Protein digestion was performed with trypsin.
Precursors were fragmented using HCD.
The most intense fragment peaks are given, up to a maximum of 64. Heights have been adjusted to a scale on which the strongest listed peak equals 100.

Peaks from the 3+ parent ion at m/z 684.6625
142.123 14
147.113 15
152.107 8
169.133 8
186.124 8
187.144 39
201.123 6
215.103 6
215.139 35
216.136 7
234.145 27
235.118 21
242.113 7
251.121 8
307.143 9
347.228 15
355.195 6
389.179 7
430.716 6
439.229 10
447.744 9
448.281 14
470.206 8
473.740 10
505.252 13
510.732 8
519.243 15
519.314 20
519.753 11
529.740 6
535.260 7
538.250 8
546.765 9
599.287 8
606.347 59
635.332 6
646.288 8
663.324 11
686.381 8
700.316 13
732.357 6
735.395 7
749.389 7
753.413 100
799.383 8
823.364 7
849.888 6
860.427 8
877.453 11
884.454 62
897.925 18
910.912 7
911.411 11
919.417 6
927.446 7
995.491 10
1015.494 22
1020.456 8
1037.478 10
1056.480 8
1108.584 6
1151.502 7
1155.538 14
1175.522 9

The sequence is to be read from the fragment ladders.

The uncharged mass of the precursor at m/z 684.6625 (3+) is 2050.966 Da.

The y series goes from the C-terminus, and its starting value is water plus a proton (19.018):
y1 147.113: +128.095 = K
y2 234.145: +87.032 = S
y3 347.228: +113.083 = L/I
y4 448.281: +101.053 = T
y5 519.314: +71.033 = A
y6 606.347: +87.033 = S
y7 753.413: +147.066 = F
y8 884.454: +131.041 = M
y9 1015.494: +131.040 = M
y10 1175.522: +160.028 = C(+57.02)
Last y ion to MH+: 876.45 = a gap of unknown composition

b series read N-terminus first; origin at a proton (1.007):
b(n) 355.195: +354.188 = a gap of unknown composition
b(n) 749.389: +394.194 = a gap of unknown composition
b(n) 877.453: +128.064 = Q
b(n) 1037.478: +160.025 = C(+57.02)

From these steps alone: [gap 354.188][gap 394.194]QC[Carbamidomethyl]MMFSATLSK. Read L as L or I.

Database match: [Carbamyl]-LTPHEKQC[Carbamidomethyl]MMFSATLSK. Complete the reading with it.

[Carbamyl]-LTP accounts for the 354.188 gap (calc. 354.190).
HEK accounts for the 394.194 gap (calc. 394.196).
The peptide's calculated mass is 2050.964 Da.

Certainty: 98%
Matched peaks:
  147.113 y1+
  187.144 TL-CO internal
  201.123 LS internal
  215.139 TL internal
  216.136 y2-H2O+
  234.145 y2+
  235.118 PH internal
  347.228 y3+
  355.195 b3+
  430.716 b7-NH3++
  439.229 b7++
  448.281 y4+
  510.732 b8-NH3++
  519.243 b8++
  519.314 y5+
  606.347 y6+
  732.357 b6-NH3+
  735.395 y7-H2O+
  749.389 b6+
  753.413 y7+
  860.427 b7-NH3+
  877.453 b7+
  884.454 y8+
  897.925 y15++
  1015.494 y9+
  1020.456 b8-NH3+
  1037.478 b8+
  1151.502 b9-NH3+
  1175.522 y10+